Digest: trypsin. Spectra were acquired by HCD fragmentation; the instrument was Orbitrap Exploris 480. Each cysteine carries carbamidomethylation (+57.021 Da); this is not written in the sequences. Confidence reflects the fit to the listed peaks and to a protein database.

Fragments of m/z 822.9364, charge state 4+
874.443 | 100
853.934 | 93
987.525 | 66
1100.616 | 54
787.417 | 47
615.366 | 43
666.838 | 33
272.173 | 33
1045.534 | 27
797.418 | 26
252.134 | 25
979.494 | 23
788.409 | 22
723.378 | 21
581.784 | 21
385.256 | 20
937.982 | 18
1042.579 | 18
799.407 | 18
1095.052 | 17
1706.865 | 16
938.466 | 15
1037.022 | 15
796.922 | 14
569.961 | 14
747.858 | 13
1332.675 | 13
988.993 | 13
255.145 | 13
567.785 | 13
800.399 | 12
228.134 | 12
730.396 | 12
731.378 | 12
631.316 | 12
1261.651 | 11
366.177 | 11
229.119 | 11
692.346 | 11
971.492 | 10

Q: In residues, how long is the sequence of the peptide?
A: A total of 31 residues.

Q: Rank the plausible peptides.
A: VITGYGHAPEHVALFNPATNVLISGDMVLPR
Confidence: 99%
Other possibilities: none

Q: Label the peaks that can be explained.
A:
255.145: y2-NH3
272.173: y2
366.177: int(EHV)
385.256: y3
581.784: b11++
615.366: y5
631.316: b12++
666.838: b13++
723.378: b14++
730.396: y6
787.417: y7
796.922: b15++
797.418: b15++ 13C
799.407: b8
853.934: b16++
874.443: y8
937.982: b18++
979.494: b19-H2O++
987.525: y9
1037.022: b20-NH3++
1045.534: b20++
1095.052: b21++
1100.616: y10
1261.651: b12
1332.675: b13
1706.865: b16

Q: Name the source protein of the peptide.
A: Metallo-beta-lactamase superfamily protein (Rmet_0101, Q1LS89), residues 200 to 230.

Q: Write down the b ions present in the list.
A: b8, b11, b12, b13, b14, b15, b16, b18, b20 and b21.

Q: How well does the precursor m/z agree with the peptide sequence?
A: Theory gives m/z 822.9354; the error is then +1.2 ppm.

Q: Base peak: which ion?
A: m/z 874.443 is assigned as y8, that is, the last 8 residues (SGDMVLPR), charge 1+.